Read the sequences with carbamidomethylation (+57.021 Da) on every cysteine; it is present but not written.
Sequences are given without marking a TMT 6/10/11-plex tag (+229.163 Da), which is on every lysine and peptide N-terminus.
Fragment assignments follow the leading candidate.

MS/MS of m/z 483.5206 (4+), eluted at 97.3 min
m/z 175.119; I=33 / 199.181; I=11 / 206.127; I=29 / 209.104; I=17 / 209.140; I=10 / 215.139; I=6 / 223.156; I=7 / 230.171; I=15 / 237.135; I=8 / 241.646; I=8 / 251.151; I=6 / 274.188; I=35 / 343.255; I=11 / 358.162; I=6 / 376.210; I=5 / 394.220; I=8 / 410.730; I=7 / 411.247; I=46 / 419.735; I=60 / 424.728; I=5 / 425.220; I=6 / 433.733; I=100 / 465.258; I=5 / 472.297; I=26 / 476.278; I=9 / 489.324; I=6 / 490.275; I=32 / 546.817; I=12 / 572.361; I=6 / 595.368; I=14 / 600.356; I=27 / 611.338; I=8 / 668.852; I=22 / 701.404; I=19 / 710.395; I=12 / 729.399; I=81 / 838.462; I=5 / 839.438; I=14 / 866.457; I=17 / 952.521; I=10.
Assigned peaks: y1 +R 175.119; y2 +V 274.188; y3 +H 411.247; y3++ 206.127; y4++ +A 241.646; y5 +I 595.368; y6 +D 710.395; y7 +E 839.438; y8 +L 952.521; b1 +L 343.255; b2 +E 472.297; b3 +Q 600.356; b4 +E 729.399; b5 +H 866.457; b5++ 433.733; b6++ +L 490.275; b7++ +L 546.817; b8++ +E 611.338; b9++ +D 668.852; y3-NH3 394.220; y4-NH3 465.258; b5-H2O++ 424.728; b5-NH3++ 425.220; a3 572.361; a4 701.404; a5 838.462; AH internal 209.104; HV-CO internal 209.140; HL-CO internal 223.156; HV internal 237.135; HL internal 251.151; LED internal 358.162; tag ion 230.171
Putative IDs:
* LEQEHLLEDIAHVR, secure
Mass error: +3.0 ppm; Matched intensity: 86%; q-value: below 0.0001; Source protein: Neurofilament heavy polypeptide (Nefh, P19246); Protein positions: 167-180; Precursor neutral mass: 1930.053 Da

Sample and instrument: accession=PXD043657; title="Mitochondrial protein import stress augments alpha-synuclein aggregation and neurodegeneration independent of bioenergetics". Species sampled: Mus musculus. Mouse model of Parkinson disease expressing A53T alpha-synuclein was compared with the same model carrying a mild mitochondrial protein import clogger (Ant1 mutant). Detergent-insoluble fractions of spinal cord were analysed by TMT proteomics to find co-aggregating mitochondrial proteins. Sample details: material: spinal cord, Triton X-100 insoluble fraction; extract: 0.5% Triton X-100 insoluble fraction. Enzyme: trypsin. Acquisition was done on Orbitrap Fusion Lumos.